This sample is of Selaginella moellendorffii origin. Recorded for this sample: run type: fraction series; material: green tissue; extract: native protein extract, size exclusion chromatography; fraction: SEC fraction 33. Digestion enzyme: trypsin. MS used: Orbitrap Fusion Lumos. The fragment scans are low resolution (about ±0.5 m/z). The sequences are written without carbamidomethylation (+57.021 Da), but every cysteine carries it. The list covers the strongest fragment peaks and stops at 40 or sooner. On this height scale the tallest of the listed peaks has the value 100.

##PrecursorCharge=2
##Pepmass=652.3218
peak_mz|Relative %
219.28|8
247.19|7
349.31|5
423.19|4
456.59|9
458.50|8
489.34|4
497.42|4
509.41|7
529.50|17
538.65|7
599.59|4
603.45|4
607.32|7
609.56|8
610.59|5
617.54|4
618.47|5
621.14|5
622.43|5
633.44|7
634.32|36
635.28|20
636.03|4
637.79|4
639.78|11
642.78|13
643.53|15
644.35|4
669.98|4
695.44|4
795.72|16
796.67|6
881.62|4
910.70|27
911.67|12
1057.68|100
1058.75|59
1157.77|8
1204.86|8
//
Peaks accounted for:
538.65 y_4
609.56 y_5
795.72 y_6
910.70 y_7
1057.68 y_8
529.50 y_8++
1204.86 y_9
247.19 b_2
509.41 b_4
695.44 b_5
881.62 b_7
1157.77 b_9
219.28 a_2
643.53 prec-H2O++
796.67 y_6 isotope
911.67 y_7 isotope
1058.75 y_8 isotope
Rank 1: VFFDWADYLK [secure, 99%]
Mods: none
Molecular formula: C66H86N12O16
Mass error: +0.4 ppm
Observed mass: 1302.629 Da